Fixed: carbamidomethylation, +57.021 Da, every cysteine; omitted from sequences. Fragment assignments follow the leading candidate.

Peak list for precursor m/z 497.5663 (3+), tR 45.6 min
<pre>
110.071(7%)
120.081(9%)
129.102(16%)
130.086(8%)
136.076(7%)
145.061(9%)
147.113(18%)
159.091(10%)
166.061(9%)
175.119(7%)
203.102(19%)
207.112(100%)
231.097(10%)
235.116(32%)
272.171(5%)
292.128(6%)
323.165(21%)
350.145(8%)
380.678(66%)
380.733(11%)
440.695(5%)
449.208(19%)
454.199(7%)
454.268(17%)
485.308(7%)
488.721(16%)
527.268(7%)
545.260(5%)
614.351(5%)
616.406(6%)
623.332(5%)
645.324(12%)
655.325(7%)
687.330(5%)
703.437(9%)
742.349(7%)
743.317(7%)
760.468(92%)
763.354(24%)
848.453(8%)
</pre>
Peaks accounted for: 175.119: y1, 527.268: y4, 655.325: y5, 545.260: y9^2+, 145.061: b2, 110.071: imm. H, 159.091: imm. W
Interpretation: SGAWM[Oxidation]SSLQSQHR, probability 90%
Modifications: oxidation on M5
Theoretical neutral mass: 1489.6732 Da
Error: +2.6 ppm
Intensity explained: 8%
Bond coverage: 5 of 12
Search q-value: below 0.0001
Neutral mass: 1489.677 Da
Stretches of unproven order: S1-G2, A3-W4, M5-L8, S10-H12
Probable second peptide in the scan: SFGSLKVEK [z=2] - 147.113: y1, 292.128: b3, 616.406: y5, 703.437: y6, 848.453: b8

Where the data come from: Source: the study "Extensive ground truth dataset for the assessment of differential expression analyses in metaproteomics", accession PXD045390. Digest: trypsin. Mass spectrometer Orbitrap Exploris 480, fragmentation HCD.